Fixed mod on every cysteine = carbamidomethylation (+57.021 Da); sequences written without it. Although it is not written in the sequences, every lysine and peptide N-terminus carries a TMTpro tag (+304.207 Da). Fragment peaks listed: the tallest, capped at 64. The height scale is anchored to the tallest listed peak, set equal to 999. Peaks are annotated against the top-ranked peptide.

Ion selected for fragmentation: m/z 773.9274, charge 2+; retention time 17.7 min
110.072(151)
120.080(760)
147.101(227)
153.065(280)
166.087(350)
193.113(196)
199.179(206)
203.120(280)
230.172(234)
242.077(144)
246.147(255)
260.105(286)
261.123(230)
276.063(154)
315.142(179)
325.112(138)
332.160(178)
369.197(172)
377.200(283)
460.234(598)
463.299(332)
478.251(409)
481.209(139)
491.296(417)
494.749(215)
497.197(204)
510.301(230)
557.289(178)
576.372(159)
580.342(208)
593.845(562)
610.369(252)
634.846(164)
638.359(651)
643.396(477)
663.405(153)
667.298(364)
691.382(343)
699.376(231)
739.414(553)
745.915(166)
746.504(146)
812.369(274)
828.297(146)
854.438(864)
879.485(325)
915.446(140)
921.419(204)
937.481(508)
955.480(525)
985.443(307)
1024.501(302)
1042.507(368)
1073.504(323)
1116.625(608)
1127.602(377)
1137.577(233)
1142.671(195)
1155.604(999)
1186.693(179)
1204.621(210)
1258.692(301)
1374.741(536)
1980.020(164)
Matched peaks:
y1 +F 166.087
b1 +W 491.296
b2 +F 638.359
b3 +T 739.414
b4 +D 854.438
b5 +T 955.480
b6 +S 1042.507
b7 +I 1155.604
b5-H2O 937.481
b6-H2O 1024.501
b7-H2O 1137.577
a1 463.299
a2 610.369
a7 1127.602
immonium F 120.080
Interpretation: WFTDTSIILF
Probability correct: 0.99
Runners-up: none
Theoretical neutral mass: 1545.8404 Da | Matched intensity: 38% | Backbone bonds with an ion: 8 of 9 | Neutral mass: 1545.840 Da | Peptide ends: one end was not made by the enzyme | Stretches of unproven order: none

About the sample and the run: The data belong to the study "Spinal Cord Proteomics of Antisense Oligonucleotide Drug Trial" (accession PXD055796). Source organism: Homo sapiens. Protein cleavage by trypsin. Which instrument and fragmentation? Orbitrap Astral and HCD.